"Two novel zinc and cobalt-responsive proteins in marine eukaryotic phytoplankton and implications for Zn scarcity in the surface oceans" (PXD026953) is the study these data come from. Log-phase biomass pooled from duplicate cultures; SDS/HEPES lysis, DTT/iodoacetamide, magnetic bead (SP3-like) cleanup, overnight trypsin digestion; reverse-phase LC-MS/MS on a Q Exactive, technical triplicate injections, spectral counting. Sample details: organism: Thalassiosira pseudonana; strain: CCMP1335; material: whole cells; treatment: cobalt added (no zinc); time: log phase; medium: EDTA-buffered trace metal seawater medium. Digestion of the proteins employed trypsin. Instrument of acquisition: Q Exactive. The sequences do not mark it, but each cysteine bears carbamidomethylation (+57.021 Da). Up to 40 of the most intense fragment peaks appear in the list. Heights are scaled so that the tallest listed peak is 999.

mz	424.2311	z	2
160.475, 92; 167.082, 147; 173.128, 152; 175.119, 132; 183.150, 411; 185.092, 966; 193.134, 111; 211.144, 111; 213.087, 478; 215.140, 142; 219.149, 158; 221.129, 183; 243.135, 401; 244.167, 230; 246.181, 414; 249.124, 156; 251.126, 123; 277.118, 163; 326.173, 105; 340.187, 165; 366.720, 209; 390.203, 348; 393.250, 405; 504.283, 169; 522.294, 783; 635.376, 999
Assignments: y5 (635.38), a2 (185.09), y4 (522.29), b2 (213.09), y2 (246.18), PL-CO internal (183.15), y3 (393.25), LE internal (243.14), LEF internal (390.20), y6++ (366.72), y4-H2O (504.28), PLE internal (340.19), EF internal (277.12), EF-CO internal (249.12), LE-CO internal (215.14), PL internal (211.14), b3 (326.17)
Peptide matches:
- DPLEFVK (prob. 50%)
- DPIEFVK (prob. 50%)
Measured neutral mass: 846.448 Da